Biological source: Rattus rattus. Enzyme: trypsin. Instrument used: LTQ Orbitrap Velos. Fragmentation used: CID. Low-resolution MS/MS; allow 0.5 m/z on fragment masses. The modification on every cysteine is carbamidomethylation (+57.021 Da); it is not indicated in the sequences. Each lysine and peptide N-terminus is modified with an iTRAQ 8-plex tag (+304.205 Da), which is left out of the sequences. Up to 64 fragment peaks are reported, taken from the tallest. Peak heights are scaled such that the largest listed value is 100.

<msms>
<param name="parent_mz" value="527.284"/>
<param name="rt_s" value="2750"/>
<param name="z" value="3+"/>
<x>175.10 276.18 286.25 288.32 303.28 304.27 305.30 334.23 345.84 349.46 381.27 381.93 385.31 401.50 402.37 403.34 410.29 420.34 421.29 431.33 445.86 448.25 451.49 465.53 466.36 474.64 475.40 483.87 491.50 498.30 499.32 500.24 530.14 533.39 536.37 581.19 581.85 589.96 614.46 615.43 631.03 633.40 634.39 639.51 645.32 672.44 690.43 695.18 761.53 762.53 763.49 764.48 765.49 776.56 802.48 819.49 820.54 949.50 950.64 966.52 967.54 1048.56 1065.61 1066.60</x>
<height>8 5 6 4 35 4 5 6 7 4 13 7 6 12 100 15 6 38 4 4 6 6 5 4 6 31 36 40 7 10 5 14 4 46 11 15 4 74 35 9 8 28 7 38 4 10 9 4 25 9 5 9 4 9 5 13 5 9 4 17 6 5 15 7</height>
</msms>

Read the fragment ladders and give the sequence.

Precursor neutral mass is 1578.830 Da (m/z 527.284, charge state 3+).

y series, C-terminal residue first, counted from water plus a proton (19.018):
y1 175.10: +156.08 = R
y2 303.28: +128.18 = Q
y3 402.37: +99.09 = V
y5 614.46: +212.09 = maybe D + P, or L/I + V; order not shown
y6 761.53: +147.07 = tentatively F, or M(+15.99)
Gap from the last y ion to MH+: 818.31 = a stretch of undetermined residues

b ladder, starting at 1.007 for a proton, read from the N-terminus:
b1 420.34: +419.33 = D with the terminal +304.21
b3 633.40: +213.06 = maybe G + R, or N + V; order not shown
b4 690.43: +57.03 = G
b5 819.49: +129.06 = E
b6 966.52: +147.03 = tentatively F, or M(+15.99)
b7 1065.61: +99.09 = V

Joining the ladders at b 1065.61 and y 402.37: 112.86 = L/I

Together the steps give D(213.06 Da)GE(147.03 Da)VLVQR, with each open stretch written as its mass. Mass does not tell L from I, so L stands for either.

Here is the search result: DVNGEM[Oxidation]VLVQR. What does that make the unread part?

VN accounts for the 213.06 gap (calc. 213.111).
M[Oxidation] accounts for the 147.03 gap (calc. 147.035).
Total: 1578.834 Da calculated, 1578.830 Da from the precursor.

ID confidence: 99%
Fragment ions:
  175.10 y1
  286.25 y2-NH3
  303.28 y2
  381.27 y6++
  385.31 y3-NH3
  401.50 b5-H2O++
  402.37 y3
  403.34 y3 M+1
  410.29 b5++
  420.34 b1
  421.29 b1 M+1
  445.86 y7++
  474.64 y8++
  483.87 b6++
  498.30 y4-NH3
  533.39 b7++
  581.19 y10++ or b8-H2O++
  589.96 b8++
  614.46 y5
  633.40 b3
  634.39 b3 M+1
  639.51 b9++
  672.44 b4-H2O
  690.43 b4
  761.53 y6
  762.53 y6 M+1
  802.48 b5-NH3
  819.49 b5
  820.54 b5 M+1
  949.50 b6-NH3
  950.64 b6-NH3 M+1
  966.52 b6
  967.54 b6 M+1
  1048.56 b7-NH3
  1065.61 b7
  1066.60 b7 M+1